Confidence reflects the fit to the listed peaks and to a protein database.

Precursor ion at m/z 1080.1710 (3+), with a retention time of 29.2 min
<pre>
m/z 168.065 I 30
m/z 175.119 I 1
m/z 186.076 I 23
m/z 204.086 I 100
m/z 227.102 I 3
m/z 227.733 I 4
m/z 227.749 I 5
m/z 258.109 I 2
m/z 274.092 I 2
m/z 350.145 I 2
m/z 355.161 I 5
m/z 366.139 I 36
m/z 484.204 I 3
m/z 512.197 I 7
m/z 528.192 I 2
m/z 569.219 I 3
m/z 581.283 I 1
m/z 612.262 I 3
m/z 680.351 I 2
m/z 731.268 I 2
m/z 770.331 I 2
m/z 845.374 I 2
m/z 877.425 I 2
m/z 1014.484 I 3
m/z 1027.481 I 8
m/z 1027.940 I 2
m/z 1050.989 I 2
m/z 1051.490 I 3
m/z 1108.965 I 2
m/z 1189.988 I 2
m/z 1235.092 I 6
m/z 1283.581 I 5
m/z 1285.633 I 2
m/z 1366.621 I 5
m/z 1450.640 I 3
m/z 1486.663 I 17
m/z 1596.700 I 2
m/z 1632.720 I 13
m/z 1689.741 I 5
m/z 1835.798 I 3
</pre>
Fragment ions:
- 770.331: b7
- 877.425: y8
- 1014.484: y9
- 1027.481: y28^3+
- 1050.989: y19^2+
- 1051.490: y19^2+ 13C
- 1235.092: y23^2+
- 1285.633: y12
Top hit: SAPEQEQPATVSQEEDQVSAIHSSEGLEQK (60%)

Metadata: Proteins were proteolysed with trypsin. Precursors were fragmented using HCD.